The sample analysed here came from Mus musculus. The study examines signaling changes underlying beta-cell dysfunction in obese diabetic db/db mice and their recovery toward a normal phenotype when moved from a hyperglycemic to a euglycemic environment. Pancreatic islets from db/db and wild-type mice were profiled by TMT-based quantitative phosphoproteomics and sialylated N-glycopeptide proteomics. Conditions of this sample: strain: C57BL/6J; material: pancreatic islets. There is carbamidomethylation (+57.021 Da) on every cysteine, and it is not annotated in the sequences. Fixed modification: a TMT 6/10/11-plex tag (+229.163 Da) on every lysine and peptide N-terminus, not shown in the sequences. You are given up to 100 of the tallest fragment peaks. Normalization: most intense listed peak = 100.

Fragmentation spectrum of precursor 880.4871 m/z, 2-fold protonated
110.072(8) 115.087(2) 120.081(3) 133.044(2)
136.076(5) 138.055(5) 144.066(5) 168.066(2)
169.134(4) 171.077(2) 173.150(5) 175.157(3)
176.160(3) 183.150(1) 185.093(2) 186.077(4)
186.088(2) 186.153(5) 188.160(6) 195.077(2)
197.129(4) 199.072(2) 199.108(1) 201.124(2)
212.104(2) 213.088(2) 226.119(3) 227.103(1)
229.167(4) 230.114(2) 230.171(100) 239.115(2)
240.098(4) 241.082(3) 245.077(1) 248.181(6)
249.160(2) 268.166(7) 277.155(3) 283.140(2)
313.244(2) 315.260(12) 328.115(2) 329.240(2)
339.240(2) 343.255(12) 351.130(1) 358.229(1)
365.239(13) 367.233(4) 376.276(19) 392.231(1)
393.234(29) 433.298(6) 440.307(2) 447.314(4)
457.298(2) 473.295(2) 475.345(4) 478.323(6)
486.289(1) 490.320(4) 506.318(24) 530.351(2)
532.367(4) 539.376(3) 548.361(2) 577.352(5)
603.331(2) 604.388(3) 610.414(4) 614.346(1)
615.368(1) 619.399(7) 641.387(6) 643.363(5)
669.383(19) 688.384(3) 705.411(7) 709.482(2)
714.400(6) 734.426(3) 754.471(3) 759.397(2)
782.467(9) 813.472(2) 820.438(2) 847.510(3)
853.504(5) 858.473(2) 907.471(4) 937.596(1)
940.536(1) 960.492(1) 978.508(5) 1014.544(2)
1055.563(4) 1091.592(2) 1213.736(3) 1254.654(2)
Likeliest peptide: YLHS(ph)APLHKR
Match probability: 60%
Also possible: -
Neutral mass: 1758.960 Da
Fragment assignments: 532.367 = y2, 440.307 = y5^2+, 1254.654 = y8, 393.234 = b1, 506.318 = b2, 643.363 = b3, 1091.592 = b7, 392.231 = b5-H3PO4^2+, 960.492 = b6-H2O, 365.239 = a1, 478.323 = a2, 615.368 = a3, 110.072 = imm(H), 136.076 = imm(Y), 230.171 = intact tag